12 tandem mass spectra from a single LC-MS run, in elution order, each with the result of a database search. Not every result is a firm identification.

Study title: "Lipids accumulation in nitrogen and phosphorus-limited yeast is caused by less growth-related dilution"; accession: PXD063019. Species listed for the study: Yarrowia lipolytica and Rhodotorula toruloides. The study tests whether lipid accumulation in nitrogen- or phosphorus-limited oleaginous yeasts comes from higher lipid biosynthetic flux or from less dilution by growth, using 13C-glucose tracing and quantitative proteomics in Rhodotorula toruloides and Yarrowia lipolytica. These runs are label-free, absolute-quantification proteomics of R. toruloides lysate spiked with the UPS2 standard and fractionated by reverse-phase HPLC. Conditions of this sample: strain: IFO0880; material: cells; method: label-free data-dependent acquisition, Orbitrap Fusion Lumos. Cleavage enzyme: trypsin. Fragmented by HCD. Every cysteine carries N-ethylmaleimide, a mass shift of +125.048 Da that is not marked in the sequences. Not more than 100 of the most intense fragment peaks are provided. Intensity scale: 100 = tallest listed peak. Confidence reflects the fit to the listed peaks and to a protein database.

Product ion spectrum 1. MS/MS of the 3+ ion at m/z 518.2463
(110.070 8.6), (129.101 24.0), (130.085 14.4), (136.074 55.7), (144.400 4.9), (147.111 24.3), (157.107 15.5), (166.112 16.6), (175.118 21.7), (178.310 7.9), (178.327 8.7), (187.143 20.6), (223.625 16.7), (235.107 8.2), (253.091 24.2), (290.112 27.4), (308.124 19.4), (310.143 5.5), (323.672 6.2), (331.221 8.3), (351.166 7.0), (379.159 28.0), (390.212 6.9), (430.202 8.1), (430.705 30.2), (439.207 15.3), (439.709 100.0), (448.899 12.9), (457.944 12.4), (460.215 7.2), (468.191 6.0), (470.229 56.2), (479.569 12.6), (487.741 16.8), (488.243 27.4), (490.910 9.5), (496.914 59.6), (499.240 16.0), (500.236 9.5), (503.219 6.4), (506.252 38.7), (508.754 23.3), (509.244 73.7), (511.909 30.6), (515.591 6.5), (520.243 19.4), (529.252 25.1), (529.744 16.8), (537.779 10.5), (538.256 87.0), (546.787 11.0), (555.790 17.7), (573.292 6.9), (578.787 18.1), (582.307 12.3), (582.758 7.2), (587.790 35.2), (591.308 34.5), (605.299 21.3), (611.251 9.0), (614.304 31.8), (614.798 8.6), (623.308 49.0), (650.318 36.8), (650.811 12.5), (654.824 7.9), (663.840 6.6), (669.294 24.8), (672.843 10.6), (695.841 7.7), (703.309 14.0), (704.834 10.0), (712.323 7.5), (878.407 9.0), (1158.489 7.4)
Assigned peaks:
m/z 136.07: imm. Y
m/z 157.11: y1-H2O
m/z 166.11: y2++
m/z 175.12: y1
m/z 223.63: y3++
m/z 235.11: int. YA
m/z 290.11: b3-H2O
m/z 308.12: b3
m/z 331.22: y2
m/z 351.17: a4
m/z 379.16: b4
m/z 430.71: b8-H2O++
m/z 439.71: b8++
m/z 460.22: b5-H2O
m/z 470.23: y12+++
m/z 496.91: p-CH4SO+++
m/z 499.24: y13+++
m/z 506.25: y9-CH4SO++
m/z 529.25: y9-H2O++
m/z 529.74: y9-NH3++
m/z 538.26: y9++
m/z 555.79: y10-CH4SO++
m/z 578.79: y10-H2O++
m/z 587.79: y10++
m/z 591.31: y11-CH4SO++
m/z 614.30: y11-H2O++
m/z 614.80: y11-NH3++
m/z 623.31: y11++
m/z 672.84: y12-CH4SO++
m/z 695.84: y12-H2O++
m/z 704.83: y12++
m/z 878.41: b8
Best hit: GSYAVPM[+15.9949]RGGDDRR
P(correct): 0.95
Monoisotopic mass: 1551.7212 Da | Observed mass: 1551.717 Da

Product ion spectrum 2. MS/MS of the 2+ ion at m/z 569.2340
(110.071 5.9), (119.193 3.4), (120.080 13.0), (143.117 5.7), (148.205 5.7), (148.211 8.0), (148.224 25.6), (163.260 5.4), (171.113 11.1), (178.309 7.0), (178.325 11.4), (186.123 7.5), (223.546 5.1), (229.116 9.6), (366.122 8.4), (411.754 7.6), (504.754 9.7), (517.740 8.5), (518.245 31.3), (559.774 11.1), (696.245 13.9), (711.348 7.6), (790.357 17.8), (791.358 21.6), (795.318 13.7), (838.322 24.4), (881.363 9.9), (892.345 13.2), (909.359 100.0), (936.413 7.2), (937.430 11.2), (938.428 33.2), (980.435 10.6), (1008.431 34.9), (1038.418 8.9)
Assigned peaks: -
Best hit: no confident match
Observed mass: 1136.453 Da

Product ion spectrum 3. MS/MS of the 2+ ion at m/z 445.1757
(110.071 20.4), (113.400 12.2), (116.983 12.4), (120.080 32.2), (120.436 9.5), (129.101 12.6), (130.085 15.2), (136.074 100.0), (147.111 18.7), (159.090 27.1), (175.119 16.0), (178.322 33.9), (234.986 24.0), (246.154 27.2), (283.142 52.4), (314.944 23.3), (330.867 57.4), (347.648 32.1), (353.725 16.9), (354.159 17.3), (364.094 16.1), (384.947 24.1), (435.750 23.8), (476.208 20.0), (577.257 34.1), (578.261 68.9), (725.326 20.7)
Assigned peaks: -
Best hit: no confident match
Observed mass: 888.337 Da

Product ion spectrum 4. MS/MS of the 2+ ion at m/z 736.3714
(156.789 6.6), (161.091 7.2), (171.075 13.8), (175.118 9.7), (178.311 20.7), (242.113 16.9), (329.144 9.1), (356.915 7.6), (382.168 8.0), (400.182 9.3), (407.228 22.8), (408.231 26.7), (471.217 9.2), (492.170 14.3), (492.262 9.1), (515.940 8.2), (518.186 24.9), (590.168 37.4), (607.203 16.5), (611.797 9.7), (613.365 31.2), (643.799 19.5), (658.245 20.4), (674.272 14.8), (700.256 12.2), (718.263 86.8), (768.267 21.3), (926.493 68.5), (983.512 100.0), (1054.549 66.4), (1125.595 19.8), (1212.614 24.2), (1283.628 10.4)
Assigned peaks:
m/z 161.09: a2
m/z 171.08: b2-H2O
m/z 175.12: y1
m/z 242.11: b3-H2O
m/z 329.14: b4-H2O
m/z 400.18: b5-H2O
m/z 471.22: b6-H2O
m/z 492.26: y9++
m/z 613.37: y5
m/z 926.49: y8
m/z 983.51: y9
m/z 1054.55: y10
m/z 1125.60: y11
m/z 1212.61: y12
Best hit: TSASAAGPSEPLLDR
P(correct): 0.99
Monoisotopic mass: 1470.7314 Da | Observed mass: 1470.728 Da

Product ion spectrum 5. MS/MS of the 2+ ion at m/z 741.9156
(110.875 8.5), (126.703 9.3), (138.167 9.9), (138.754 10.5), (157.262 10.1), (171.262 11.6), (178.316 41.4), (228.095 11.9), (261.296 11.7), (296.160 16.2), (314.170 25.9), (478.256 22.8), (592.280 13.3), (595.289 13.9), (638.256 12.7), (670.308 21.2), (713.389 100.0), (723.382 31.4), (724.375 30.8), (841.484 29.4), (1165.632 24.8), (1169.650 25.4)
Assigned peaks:
m/z 296.16: b3-H2O
m/z 314.17: b3
m/z 713.39: y7
m/z 841.48: y8
m/z 1169.65: y11
Best hit: [+42.0106]-ATVSQLKPPTATAR
P(correct): 0.60
Observed mass: 1481.817 Da

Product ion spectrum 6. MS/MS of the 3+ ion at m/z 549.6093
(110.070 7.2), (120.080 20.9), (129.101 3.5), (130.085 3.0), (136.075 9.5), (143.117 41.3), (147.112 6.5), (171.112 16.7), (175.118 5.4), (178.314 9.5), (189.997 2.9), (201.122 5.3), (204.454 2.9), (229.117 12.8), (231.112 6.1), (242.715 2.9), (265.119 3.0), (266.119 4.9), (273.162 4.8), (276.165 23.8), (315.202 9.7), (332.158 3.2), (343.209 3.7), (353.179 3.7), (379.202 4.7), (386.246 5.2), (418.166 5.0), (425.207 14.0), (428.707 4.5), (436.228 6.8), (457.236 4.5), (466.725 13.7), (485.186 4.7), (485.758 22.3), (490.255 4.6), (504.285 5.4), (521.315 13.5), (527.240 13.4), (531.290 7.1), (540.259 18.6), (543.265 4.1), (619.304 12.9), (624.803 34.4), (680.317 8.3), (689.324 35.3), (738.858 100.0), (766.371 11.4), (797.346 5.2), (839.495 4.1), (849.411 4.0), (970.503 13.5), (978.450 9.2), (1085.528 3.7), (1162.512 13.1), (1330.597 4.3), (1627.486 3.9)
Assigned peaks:
m/z 129.10: y1-H2O
m/z 130.09: y1-NH3
m/z 136.08: imm. Y
m/z 143.12: a2
m/z 147.11: y1
m/z 171.11: b2
m/z 201.12: y2-NH3
m/z 229.12: int. VE
m/z 315.20: y3
m/z 485.76: y8++
m/z 543.27: y9++
m/z 624.80: y10++
m/z 680.32: y11-H2O++
m/z 689.32: y11++
m/z 738.86: y12++
m/z 970.50: y8
m/z 1085.53: y9
Best hit: AVVEYDPDRWTPAK
P(correct): 0.99
Monoisotopic mass: 1645.8100 Da | Observed mass: 1645.806 Da

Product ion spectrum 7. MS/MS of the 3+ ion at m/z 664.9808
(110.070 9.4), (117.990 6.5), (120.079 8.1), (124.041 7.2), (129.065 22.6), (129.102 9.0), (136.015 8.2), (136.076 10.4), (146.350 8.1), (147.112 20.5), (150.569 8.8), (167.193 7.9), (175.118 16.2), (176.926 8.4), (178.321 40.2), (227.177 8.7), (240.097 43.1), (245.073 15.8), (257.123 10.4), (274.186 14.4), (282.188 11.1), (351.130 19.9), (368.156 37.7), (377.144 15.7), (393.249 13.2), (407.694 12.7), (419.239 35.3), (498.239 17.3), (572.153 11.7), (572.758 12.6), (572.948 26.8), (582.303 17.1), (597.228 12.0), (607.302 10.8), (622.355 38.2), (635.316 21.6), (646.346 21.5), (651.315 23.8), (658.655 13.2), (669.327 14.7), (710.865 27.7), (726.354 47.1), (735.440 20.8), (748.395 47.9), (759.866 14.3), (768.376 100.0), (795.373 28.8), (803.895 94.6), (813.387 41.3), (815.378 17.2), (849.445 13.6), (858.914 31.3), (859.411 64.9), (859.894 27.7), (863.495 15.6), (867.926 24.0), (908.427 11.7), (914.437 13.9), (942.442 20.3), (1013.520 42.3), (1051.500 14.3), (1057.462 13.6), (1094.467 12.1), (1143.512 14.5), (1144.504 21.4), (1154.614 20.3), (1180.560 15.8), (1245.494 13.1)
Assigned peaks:
m/z 120.08: imm. F
m/z 136.08: imm. Y
m/z 175.12: y1
m/z 419.24: y3
m/z 572.76: y10++
m/z 582.30: y4
m/z 635.32: b5
m/z 651.32: y5-H2O
m/z 669.33: y5
m/z 726.35: y6
m/z 748.40: b6
m/z 795.37: y7-H2O
m/z 813.39: y7
m/z 849.45: b7
m/z 942.44: y8
m/z 1051.50: b9
m/z 1057.46: y9
m/z 1144.50: y10
m/z 1180.56: b10
Best hit: DRVTYITSDESGSYPFR
P(correct): 0.99
Monoisotopic mass: 1991.9225 Da | Observed mass: 1991.921 Da
Likely interfering peptide: EQQADEHYQQITQFVK, 3+, precursor 664.65. Ions: y1 147.11, y3 393.25, y5 622.36, y6 735.44, y7 863.50, y9 1154.61

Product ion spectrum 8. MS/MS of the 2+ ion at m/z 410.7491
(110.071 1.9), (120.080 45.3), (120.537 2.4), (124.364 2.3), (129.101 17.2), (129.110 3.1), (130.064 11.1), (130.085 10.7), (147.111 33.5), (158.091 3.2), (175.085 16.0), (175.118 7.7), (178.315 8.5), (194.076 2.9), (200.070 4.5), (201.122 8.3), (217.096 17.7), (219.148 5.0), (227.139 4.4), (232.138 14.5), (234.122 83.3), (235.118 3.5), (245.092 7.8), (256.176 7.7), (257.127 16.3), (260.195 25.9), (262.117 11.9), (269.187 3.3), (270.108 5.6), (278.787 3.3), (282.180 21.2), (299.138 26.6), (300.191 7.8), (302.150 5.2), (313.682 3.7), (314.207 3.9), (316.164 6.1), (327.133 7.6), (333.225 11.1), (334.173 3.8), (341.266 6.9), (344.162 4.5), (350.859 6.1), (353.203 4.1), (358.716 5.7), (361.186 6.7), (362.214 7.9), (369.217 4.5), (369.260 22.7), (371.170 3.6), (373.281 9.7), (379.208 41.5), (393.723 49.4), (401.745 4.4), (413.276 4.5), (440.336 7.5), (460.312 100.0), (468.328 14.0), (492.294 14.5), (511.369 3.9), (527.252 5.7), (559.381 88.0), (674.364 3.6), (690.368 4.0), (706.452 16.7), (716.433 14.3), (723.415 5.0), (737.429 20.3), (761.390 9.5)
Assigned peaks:
m/z 120.08: imm. F
m/z 129.10: y1-H2O
m/z 130.09: y1-NH3
m/z 147.11: y1
m/z 201.12: int. SL
m/z 234.12: a2
m/z 245.09: b2-NH3
m/z 260.20: y2
m/z 262.12: b2
m/z 282.18: int. VSL-H2O
m/z 300.19: int. VSL
m/z 314.21: int. SLL
m/z 316.16: int. FVS-H2O
m/z 334.17: int. FVS
m/z 344.16: b3-NH3
m/z 361.19: b3
m/z 373.28: y3
m/z 401.75: p-H2O++
m/z 413.28: int. VSLL
m/z 460.31: y4
m/z 559.38: y5
m/z 706.45: y6
Best hit: NFVSLLK
P(correct): 0.95
Monoisotopic mass: 819.4854 Da | Observed mass: 819.484 Da

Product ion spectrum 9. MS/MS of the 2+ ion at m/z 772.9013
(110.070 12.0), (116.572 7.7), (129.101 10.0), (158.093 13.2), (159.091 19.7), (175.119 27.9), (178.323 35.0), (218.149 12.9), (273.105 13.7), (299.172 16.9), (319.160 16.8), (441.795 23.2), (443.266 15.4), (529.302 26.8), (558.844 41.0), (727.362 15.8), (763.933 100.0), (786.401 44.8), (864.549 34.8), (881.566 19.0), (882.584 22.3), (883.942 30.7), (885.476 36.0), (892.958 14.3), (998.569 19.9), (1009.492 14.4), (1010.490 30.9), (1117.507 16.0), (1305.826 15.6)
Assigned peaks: -
Best hit: not identified
Observed mass: 1543.788 Da

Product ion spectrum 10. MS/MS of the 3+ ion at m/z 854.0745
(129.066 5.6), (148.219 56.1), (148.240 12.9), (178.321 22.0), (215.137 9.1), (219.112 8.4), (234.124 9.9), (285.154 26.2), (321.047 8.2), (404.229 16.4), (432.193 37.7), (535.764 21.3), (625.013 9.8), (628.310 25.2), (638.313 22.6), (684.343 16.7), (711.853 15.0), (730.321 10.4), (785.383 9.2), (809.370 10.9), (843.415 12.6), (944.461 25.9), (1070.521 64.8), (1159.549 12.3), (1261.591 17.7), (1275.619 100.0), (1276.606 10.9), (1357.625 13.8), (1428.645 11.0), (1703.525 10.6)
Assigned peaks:
m/z 215.14: a2
m/z 535.76: y10++
m/z 684.34: y6
m/z 785.38: y7
m/z 1070.52: y10
m/z 1159.55: y22++
m/z 1357.63: y13
m/z 1428.65: y14
Best hit: LEQDLDFASLASAEPSTTPSTSHR
P(correct): 0.90
Monoisotopic mass: 2559.2089 Da | Observed mass: 2559.202 Da

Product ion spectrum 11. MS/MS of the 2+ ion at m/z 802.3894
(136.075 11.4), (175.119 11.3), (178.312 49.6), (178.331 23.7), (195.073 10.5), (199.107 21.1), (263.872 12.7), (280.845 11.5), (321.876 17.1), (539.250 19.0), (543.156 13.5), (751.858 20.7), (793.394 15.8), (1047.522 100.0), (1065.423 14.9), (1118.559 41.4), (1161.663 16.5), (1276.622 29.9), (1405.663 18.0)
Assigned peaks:
m/z 175.12: y1
m/z 199.11: b2
m/z 539.25: b6-H2O
m/z 751.86: y13++
m/z 1047.52: y8
m/z 1118.56: y9
m/z 1276.62: y11
m/z 1405.66: y12
Best hit: TPEGTAPEWFAIER
P(correct): 0.90
Monoisotopic mass: 1602.7678 Da | Observed mass: 1602.764 Da

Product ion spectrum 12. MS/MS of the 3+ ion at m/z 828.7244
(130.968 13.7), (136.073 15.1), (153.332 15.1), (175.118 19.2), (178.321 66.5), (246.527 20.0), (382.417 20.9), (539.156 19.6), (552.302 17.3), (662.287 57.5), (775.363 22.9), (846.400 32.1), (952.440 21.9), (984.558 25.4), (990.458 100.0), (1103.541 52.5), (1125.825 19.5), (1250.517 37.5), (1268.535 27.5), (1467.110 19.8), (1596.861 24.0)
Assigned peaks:
m/z 175.12: y1
m/z 662.29: y5
m/z 775.36: y6
m/z 846.40: y7
m/z 952.44: b9
m/z 990.46: y9
m/z 1103.54: y10
m/z 1250.52: b13-H2O
m/z 1268.54: b13
Best hit: HPSLSATEEGGDSIIGSAIGWEDR
P(correct): 0.90
Monoisotopic mass: 2483.1565 Da | Observed mass: 2483.151 Da